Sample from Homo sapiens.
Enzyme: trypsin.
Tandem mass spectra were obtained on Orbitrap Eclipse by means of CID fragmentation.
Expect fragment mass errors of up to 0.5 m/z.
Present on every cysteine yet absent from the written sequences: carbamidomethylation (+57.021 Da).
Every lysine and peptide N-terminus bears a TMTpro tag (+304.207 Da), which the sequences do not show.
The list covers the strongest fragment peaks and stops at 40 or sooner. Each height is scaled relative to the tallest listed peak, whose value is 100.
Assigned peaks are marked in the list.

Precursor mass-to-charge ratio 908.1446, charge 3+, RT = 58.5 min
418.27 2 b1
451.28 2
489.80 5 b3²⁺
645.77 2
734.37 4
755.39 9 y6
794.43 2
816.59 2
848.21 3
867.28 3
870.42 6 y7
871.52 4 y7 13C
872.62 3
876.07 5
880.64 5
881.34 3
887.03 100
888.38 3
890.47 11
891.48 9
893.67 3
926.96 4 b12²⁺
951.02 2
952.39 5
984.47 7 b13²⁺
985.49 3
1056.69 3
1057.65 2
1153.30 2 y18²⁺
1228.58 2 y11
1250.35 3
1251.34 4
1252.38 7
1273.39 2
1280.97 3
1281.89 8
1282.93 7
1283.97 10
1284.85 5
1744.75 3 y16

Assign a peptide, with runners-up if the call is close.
{"LQKPSQGM(ox)TAADDFFQGTR": "98%"}

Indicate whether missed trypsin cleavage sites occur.
No missed cleavages.